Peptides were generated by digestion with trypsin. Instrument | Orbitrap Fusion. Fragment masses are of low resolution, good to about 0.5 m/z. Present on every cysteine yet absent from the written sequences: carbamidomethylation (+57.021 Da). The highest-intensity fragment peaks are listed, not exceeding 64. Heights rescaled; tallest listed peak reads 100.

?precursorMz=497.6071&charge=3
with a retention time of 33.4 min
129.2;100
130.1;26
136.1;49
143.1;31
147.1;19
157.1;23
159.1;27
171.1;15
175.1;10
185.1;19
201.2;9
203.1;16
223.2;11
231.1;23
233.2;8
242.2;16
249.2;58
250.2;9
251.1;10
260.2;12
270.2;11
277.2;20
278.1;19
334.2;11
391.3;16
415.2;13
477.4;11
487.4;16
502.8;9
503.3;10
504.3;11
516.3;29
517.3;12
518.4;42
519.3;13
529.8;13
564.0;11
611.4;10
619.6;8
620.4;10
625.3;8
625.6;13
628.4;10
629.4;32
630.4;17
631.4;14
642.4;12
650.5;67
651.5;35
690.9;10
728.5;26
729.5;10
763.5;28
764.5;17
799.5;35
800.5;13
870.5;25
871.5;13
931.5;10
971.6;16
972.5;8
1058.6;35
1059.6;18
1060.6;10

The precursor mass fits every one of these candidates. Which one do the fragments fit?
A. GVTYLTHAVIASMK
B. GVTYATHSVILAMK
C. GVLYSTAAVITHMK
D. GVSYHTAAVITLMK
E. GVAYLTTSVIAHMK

C
In terms of matched b and y ions, the counts are 4 for A, 4 for B, 15 for C, 4 for D and 6 for E.

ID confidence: 99%
Peak identities:
mz,ion
129.2,a2 or y1-H2O
136.1,imm Y
799.5,y7
1058.6,y10
629.4,y5
516.3,y4
763.5,b8
728.5,y6
870.5,y8
157.1,b2
278.1,y2
147.1,y1
1059.6,y10 iso1
764.5,b8 iso1
630.4,y5 iso1
242.2,a3
971.6,y9
415.2,y3
871.5,y8 iso1
529.8,y10^2 or b11-H2O^2
800.5,y7 iso1
517.3,y4 iso1
270.2,b3
611.4,y11^2 or y5-H2O
729.5,y6 iso1
972.5,y9 iso1